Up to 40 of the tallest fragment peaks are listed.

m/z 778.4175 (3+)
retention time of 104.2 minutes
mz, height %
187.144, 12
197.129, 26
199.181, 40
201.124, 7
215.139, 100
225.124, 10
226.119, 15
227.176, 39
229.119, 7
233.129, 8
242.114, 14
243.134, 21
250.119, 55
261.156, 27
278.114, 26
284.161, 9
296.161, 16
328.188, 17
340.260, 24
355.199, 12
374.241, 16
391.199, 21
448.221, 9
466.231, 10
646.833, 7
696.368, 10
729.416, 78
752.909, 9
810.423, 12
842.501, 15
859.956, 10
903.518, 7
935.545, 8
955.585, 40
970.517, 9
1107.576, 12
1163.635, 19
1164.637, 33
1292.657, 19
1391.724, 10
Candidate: EIASTLVDIVGQHSHQMLLNK
Posterior probability: 0.99
Also possible: n/a
Elemental formula: C101H169N29O32S; Mass error: +4.2 ppm; Explained intensity: 36%; Bond coverage: 10 of 20; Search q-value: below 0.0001; Protein: DNA repair protein RecN (recN, D5RDZ1); Measured neutral mass: 2332.231 Da
Labelled peaks: 215.139 (a2); 225.124 (b2-H2O); 243.134 (b2); 261.156 (y2); 296.161 (b3-H2O); 328.188 (internal-LVD); 374.241 (y3); 646.833 (y11^2+); 696.368 (y12^2+); 752.909 (y13^2+); 810.423 (y14^2+); 859.956 (y15^2+); 970.517 (y8); 1107.576 (y9); 1292.657 (y11); 1391.724 (y12)

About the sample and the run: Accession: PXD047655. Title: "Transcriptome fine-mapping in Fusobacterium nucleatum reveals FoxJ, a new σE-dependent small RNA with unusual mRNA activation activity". The sample is from Fusobacterium nucleatum subsp. nucleatum ATCC 23726. Conditions of this sample: strain: ATCC 23726; material: cells; genome: NZ_CP028109.1. Protease for the digest: trypsin. Measured on Orbitrap Fusion (HCD).